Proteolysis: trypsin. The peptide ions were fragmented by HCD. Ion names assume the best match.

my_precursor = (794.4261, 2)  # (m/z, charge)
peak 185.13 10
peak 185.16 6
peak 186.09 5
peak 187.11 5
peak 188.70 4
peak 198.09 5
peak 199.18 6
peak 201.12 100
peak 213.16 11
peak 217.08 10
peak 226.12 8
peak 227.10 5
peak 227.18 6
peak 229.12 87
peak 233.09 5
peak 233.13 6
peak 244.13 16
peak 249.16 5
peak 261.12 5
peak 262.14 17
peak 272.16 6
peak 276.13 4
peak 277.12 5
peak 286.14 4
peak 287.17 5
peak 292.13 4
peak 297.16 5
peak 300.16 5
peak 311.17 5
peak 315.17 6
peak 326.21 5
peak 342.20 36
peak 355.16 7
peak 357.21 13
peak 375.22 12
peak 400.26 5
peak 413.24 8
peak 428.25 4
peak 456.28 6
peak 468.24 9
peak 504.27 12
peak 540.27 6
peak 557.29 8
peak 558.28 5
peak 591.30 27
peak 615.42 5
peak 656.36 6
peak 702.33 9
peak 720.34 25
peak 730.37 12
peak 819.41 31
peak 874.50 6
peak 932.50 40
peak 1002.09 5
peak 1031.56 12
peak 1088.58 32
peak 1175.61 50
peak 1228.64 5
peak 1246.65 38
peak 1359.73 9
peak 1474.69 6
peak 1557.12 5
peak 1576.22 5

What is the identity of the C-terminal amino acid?
K (lysine).

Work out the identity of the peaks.
262.14 → y2
375.22 → y3
504.27 → y4
591.30 → y5
720.34 → y6
819.41 → y7
932.50 → y8
1031.56 → y9
1088.58 → y10
1175.61 → y11
1246.65 → y12
1359.73 → y13
229.12 → b2
342.20 → b3
413.24 → b4
557.29 → b6
656.36 → b7
244.13 → y2-H2O
357.21 → y3-H2O
702.33 → y6-H2O
1228.64 → y12-H2O
201.12 → a2
185.13 → internal-LA
185.16 → internal-VI-CO
199.18 → internal-IL-CO
213.16 → internal-VI
217.08 → internal-ES
227.18 → internal-IL
272.16 → internal-LAS
315.17 → internal-ASGV

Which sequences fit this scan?
#1 DILASGVIVESELDK - 99%